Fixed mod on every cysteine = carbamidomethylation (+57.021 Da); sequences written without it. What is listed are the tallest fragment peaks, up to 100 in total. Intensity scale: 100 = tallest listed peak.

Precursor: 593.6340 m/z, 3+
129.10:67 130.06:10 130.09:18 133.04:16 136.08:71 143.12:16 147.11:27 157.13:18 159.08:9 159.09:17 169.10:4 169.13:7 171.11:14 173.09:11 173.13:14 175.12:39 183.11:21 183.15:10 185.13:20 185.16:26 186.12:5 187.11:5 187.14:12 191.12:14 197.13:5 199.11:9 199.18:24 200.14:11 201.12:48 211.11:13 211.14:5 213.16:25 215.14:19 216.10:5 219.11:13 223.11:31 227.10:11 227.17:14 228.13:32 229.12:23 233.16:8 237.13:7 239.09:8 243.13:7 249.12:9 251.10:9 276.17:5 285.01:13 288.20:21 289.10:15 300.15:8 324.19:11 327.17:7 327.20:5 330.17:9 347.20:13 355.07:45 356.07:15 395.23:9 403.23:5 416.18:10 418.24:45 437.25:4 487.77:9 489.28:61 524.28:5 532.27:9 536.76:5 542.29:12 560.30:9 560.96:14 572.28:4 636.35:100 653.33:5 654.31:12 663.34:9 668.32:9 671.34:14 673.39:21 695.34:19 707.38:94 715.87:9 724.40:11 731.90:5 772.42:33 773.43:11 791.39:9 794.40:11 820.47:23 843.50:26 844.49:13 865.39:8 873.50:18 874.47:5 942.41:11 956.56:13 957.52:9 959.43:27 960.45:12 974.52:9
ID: INVNTECQLAFAAATR
Probability correct: 0.99
Error: +1.2 ppm; Matched intensity: 31%; Bond coverage: 12 of 15; Order not shown by the fragments: I1-N2, N4-T5, C7-Q8
Identified fragments: 133.04 is immonium C(cam); 175.12 is y1; 200.14 is a2; 211.11 is b2-NH3; 228.13 is b2; 276.17 is y2; 327.20 is b3; 330.17 is y3-NH3; 347.20 is y3; 418.24 is y4; 489.28 is y5; 524.28 is b5-H2O; 542.29 is b5; 636.35 is y6; 653.33 is b6-H2O; 654.31 is b6-NH3; 671.34 is b6; 707.38 is y7; 820.47 is y8; 959.43 is b8

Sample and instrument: Peptides were generated by digestion with trypsin.